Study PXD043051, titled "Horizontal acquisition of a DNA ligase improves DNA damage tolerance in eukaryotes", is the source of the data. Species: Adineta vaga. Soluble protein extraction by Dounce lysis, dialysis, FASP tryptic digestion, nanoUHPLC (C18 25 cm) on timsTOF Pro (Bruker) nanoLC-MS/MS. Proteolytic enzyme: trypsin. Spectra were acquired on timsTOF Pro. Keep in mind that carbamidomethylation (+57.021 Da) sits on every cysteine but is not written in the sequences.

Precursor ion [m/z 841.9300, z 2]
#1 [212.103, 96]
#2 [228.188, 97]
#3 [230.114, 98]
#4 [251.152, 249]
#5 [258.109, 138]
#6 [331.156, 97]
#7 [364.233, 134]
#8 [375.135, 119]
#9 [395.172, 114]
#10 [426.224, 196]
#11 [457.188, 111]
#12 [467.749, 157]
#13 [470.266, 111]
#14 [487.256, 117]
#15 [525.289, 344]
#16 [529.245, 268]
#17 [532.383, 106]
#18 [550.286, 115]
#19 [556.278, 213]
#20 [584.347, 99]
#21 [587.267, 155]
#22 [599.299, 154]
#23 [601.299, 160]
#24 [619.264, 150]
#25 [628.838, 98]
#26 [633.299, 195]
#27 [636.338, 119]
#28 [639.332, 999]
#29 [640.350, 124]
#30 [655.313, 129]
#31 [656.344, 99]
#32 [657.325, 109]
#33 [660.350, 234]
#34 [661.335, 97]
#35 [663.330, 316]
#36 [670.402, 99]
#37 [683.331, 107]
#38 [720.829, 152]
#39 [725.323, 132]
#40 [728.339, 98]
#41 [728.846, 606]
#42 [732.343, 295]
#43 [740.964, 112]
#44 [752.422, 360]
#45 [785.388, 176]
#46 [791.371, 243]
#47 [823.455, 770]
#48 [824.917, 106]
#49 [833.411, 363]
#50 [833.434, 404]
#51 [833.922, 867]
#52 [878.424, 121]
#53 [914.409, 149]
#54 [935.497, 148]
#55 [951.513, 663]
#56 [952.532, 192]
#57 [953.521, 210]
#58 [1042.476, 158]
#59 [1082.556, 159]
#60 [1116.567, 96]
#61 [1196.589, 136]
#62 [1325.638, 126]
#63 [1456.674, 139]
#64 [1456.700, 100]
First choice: ILMENMQALNVNHR
How sure: high, 99%
PTMs: none
Formula: C70H119N23O21S2
Calculated monoisotopic mass: 1681.8392 Da
Precursor error: +3.7 ppm
Explained intensity: 47%
Backbone bonds with an ion: 11 of 13
Order not shown by the fragments: N12-R14
Fragment matches: {"int. MEN": 375.14, "y3": 426.22, "y8-NH3^2": 467.75, "b4": 487.26, "y4": 525.29, "b5": 601.30, "y5": 639.33, "y11^2": 663.33, "y12^2": 728.85, "b6": 732.34, "y6": 752.42, "y13^2": 785.39, "y7": 823.46, "p-NH3^2": 833.41, "b8-NH3": 914.41, "y8": 951.51, "y9": 1082.56, "y10": 1196.59, "y11": 1325.64, "y12": 1456.67}